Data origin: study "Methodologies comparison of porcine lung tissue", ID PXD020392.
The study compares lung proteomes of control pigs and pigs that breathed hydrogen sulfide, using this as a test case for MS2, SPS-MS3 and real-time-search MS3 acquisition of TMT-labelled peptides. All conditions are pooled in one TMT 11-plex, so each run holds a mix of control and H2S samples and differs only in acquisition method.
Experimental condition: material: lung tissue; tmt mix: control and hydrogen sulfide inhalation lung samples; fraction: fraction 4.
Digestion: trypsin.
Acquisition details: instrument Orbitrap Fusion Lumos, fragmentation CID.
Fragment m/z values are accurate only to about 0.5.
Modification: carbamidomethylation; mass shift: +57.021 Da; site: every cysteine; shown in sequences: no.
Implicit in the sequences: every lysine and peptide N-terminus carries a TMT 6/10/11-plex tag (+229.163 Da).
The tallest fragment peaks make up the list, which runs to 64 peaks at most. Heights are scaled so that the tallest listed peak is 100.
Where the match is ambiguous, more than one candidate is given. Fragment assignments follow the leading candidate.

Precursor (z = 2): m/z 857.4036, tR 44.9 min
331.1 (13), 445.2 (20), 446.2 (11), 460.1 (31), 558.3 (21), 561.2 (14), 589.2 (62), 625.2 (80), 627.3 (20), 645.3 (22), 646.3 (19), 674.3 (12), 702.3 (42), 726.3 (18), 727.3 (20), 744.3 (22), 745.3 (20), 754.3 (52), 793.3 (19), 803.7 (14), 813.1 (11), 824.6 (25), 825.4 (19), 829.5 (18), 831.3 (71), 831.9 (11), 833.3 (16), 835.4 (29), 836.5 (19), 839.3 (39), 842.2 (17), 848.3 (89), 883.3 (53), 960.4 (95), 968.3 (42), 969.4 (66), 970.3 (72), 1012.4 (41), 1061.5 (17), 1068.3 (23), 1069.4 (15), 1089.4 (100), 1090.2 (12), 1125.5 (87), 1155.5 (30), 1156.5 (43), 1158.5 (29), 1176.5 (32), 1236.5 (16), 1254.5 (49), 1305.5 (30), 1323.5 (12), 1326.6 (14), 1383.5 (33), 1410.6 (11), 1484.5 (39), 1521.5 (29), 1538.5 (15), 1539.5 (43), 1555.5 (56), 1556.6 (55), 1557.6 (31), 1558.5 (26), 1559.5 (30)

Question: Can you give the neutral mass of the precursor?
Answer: 1712.793 Da. Working: subtract the proton mass 1.00728 from the m/z, then multiply by 2.

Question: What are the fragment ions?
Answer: y5 at 625.2, y6 +E at 754.3, y7 +E at 883.3, y8 +E at 1012.4, y9 +L at 1125.5, y10 +E at 1254.5, y11 +E at 1383.5, b1 +T at 331.1, b2 +E at 460.1, b3 +E at 589.2, b4 +L at 702.3, b5 +E at 831.3, b6 +E at 960.4, b7 +E at 1089.4, b8 +S at 1176.5, b9 +F at 1323.5, b10 +S at 1410.6, b11 +E at 1539.5, y10-H2O at 1236.5, b8-H2O at 1158.5, b9-H2O at 1305.5, b11-H2O at 1521.5, a3 at 561.2, a4 at 674.3, p-H2O²⁺ at 848.3

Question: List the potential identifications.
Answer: TEELEEESFSER
Certainty: very high, 99%

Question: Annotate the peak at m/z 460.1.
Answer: m/z 460.1, ion b2, the first 2 residues (TE), charge 1+.